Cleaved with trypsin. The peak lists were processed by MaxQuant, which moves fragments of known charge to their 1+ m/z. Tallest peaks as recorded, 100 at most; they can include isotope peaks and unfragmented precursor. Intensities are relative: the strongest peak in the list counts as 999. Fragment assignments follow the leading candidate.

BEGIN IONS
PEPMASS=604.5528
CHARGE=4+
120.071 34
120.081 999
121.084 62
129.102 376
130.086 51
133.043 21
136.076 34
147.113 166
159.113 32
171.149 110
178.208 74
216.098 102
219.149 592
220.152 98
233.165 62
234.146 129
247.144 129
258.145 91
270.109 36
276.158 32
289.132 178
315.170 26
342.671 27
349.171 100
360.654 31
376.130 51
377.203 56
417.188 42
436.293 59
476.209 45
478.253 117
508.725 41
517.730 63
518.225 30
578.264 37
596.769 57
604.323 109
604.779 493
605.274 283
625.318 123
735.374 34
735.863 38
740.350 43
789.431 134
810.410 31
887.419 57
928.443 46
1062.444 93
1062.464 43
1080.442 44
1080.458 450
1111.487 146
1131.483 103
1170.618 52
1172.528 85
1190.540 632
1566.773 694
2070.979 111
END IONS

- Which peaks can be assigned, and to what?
  147.11 y1+ +K | 276.16 y2+ +E | 377.20 y3+ +T | 478.25 y4+ +T | 625.32 y5+ +F | 740.35 y6+ +D | 887.42 y7+ +F | 508.73 y8++ +E | 1131.48 y9+ +D | 735.37 y12++ +PLK | 1566.77 y13+ +P | 247.14 b2+ +FV | 129.10 y1-H2O+ | 130.09 y1-NH3+ | 258.15 y2-H2O+ | 219.15 a2+ | 216.10 int(SQ) | 289.13 int(C[Carbamidomethyl]K) | 376.13 int(SQC[Carbamidomethyl]) | 436.29 int(KPPL) | 120.08 Imm-F | 133.04 Imm-C(cam) | 121.08 Imm-F 13C | 220.15 a2+ 13C

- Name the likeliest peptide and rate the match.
  FVVSQC[Carbamidomethyl]KPPLKDEFDFTTEK
Probability: 0.99

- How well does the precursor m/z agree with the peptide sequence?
  We calculate m/z 604.5530, so the error is -0.3 ppm.

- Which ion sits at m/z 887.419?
  For m/z 887.419, the assignment is y7+: the last 7 residues (FDFTTEK), charge 1+.